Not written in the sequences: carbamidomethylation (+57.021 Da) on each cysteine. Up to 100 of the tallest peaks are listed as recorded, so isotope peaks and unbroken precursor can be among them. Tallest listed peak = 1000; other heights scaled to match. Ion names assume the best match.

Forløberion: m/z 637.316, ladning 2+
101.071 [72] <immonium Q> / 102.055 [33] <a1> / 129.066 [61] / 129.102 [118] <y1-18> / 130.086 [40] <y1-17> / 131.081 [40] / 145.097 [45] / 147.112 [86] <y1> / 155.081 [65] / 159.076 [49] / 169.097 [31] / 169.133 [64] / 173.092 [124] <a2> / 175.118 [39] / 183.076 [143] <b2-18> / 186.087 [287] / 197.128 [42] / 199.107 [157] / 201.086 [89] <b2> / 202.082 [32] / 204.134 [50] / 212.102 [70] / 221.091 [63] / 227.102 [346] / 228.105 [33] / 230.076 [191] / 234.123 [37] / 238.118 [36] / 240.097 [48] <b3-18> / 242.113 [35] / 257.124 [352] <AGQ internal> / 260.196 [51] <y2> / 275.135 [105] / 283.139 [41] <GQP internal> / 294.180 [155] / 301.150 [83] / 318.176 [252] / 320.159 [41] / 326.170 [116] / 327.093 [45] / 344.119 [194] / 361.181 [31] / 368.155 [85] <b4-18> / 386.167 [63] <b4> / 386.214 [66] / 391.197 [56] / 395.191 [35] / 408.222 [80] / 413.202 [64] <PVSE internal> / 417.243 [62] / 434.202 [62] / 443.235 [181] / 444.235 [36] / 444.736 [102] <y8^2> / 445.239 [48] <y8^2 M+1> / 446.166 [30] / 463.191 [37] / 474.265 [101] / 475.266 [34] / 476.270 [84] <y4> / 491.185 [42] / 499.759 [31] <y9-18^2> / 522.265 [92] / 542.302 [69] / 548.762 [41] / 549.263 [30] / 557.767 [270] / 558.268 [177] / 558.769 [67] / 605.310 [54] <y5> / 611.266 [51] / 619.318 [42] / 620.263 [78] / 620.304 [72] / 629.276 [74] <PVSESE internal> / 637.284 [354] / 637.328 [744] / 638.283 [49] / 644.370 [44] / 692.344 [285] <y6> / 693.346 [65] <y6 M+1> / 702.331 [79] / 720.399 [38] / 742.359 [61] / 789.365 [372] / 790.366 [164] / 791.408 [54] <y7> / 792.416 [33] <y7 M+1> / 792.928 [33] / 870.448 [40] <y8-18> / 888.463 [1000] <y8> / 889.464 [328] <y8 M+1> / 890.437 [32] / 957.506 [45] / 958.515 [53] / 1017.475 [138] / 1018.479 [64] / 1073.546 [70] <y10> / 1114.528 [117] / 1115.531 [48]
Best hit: EAGQPVSESELK (almost certain, 99%)
Molecular formula: C53H88N14O22 | Source protein: Calmodulin-like (LOC116300054, A0A6P8IDX1) | Location: 39-50 | Observed mass: 1272.617 Da | Specificity: one end was not made by the enzyme

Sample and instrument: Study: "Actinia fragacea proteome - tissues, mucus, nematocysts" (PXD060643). The sample material stems from Actinia fragacea. The sample: extract: SDT buffer protein extract, trypsin digest. Digestion protease: trypsin. Acquired on Q Exactive HF with HCD.